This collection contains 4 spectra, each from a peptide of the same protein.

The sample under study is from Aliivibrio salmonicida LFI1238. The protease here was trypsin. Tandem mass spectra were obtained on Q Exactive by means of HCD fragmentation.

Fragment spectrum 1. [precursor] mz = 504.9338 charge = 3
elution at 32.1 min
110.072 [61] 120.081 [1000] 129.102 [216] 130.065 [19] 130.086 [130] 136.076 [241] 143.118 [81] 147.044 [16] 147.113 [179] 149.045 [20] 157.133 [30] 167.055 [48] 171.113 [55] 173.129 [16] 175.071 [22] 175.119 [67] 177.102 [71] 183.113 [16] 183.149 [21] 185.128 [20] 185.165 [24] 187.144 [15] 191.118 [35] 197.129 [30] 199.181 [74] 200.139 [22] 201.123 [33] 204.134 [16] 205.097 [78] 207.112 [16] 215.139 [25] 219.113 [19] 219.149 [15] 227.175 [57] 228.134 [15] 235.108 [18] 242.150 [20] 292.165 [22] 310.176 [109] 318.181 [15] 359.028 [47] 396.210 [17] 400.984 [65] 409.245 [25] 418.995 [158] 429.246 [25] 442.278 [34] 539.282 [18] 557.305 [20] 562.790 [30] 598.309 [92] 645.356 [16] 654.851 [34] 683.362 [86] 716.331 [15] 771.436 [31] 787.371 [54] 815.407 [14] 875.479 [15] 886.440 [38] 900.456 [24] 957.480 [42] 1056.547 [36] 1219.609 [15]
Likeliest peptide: FGIAFDRAPEVYK [99%]
What each peak is: 120.08 Imm-F, 129.10 y(1)-H2O, 130.09 y(1)-NH3, 136.08 Imm-Y, 143.12 int GI-CO, 147.11 y(1), 157.13 int IA-CO, 171.11 int GI, 177.10 a(2), 185.13 int IA, 191.12 int AF-CO, 205.10 b(2), 219.11 int AF, 242.15 int GIA, 292.17 y(2)-H2O, 310.18 y(2), 318.18 b(3), 409.25 y(3), 562.79 y(9)++, 598.31 y(10)++, 654.85 y(11)++, 683.36 y(12)++

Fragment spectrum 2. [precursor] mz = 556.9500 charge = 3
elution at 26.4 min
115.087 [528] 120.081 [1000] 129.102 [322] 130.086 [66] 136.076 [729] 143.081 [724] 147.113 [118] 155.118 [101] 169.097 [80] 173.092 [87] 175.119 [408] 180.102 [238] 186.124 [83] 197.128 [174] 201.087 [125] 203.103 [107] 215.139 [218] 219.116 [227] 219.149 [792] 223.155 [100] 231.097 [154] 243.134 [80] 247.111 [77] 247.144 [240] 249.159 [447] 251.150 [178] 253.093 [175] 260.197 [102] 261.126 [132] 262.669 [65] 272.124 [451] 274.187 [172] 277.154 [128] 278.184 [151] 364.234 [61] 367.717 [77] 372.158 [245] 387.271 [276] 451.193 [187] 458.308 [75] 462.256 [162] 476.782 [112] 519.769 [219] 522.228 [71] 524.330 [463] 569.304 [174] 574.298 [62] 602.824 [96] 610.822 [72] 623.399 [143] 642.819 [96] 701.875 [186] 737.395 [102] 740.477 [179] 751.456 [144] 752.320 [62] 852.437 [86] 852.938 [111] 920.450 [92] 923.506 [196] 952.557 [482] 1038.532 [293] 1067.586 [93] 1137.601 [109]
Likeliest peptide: AAEIM(ox)VDGDQVHLVR [99%]
What each peak is: 115.09 a(2), 143.08 b(2), 175.12 y(1), 262.67 y(4)++, 272.12 b(3), 274.19 y(2), 367.72 y(6)-NH3++, 387.27 y(3), 462.26 y(8)++, 519.77 y(9)++, 524.33 y(4), 569.30 y(10)++, 610.82 y(11)-CH4SO++, 623.40 y(5), 642.82 y(11)++, 751.46 y(6), 923.51 y(8), 1038.53 y(9), 1137.60 y(10)
Likely interfering peptide: FVYLTEAPTHDPDGKPAVIR, 4+, precursor 557.29. Ions: 247.14 b(2), 458.31 y(4), 740.48 y(7), 952.56 y(9), 1067.59 y(10)

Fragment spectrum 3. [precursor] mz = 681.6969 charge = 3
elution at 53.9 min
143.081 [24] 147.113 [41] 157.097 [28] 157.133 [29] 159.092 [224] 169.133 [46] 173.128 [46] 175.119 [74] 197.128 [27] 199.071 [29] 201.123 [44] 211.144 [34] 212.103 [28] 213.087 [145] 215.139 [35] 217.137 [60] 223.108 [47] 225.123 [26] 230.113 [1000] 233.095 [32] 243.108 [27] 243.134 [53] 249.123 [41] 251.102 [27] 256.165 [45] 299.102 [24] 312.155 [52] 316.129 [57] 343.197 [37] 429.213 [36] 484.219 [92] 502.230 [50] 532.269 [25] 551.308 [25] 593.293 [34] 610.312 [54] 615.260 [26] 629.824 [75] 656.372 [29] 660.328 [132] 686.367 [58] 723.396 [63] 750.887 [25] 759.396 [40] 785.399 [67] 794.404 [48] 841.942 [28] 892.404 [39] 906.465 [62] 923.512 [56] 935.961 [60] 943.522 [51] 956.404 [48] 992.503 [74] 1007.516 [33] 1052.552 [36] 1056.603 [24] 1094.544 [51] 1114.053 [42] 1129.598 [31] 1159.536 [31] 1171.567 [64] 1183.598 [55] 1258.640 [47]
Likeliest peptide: KREELSSLWELESILPN [99%]
What each peak is: 159.09 Imm-W, 173.13 int LS-CO, 201.12 int LS, 211.14 int LP, 212.10 y(2)-H2O, 213.09 y(2)-NH3, 215.14 int EL-CO, 225.12 int EL-H2O, 230.11 y(2), 243.13 int EL, 316.13 int WE, 343.20 y(3), 429.21 int LWE, 629.82 b(10)++, 656.37 b(5), 686.37 b(11)++, 750.89 b(12)++, 785.40 b(13)-H2O++, 794.40 b(13)++, 841.94 b(14)-H2O++, 943.52 b(8), 1129.60 b(9), 1258.64 b(10)

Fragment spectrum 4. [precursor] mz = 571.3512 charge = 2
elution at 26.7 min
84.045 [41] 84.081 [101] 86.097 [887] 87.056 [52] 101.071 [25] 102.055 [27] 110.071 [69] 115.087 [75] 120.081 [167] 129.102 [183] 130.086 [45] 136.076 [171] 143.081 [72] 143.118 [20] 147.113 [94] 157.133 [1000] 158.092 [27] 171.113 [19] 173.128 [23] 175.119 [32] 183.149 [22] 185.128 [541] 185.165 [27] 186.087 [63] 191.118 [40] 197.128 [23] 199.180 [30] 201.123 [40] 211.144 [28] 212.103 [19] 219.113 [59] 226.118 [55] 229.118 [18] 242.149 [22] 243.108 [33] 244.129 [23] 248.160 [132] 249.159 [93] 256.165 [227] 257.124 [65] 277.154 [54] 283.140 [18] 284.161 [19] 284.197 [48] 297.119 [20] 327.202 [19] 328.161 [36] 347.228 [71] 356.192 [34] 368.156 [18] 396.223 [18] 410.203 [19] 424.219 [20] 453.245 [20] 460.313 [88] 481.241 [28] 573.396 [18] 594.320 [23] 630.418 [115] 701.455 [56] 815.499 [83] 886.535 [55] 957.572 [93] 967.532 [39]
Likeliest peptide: AIAANAGILVTK [99%]
What each peak is: 84.08 Imm-K-NH3, 86.10 Imm-L/I, 87.06 Imm-N, 115.09 int AA-CO, 129.10 y(1)-H2O, 130.09 y(1)-NH3, 143.08 int AA, 143.12 int GI-CO, 147.11 y(1), 157.13 a(2), 158.09 int AN-CO, 171.11 int GI, 173.13 int VT-CO, 185.13 b(2), 186.09 int AN, 201.12 int VT, 242.15 int AGI, 243.11 int NAG, 248.16 y(2), 256.17 b(3), 257.12 int AAN, 284.20 int GIL, 327.20 b(4), 328.16 int AANA, 347.23 y(3), 356.19 int NAGI, 424.22 b(5)-NH3, 460.31 y(4), 573.40 y(5), 630.42 y(6), 701.46 y(7), 815.50 y(8), 886.54 y(9), 957.57 y(10)

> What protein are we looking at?
Diaminopimelate decarboxylase (lysA, B6EP84).

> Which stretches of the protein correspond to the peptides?
FGIAFDRAPEVYK (172-184), AIAANAGILVTK (279-290), AAEIMVDGDQVHLVR (386-400), KREELSSLWELESILPN (401-417).

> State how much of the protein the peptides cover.
Covered: 57 of 417 residues = 14%.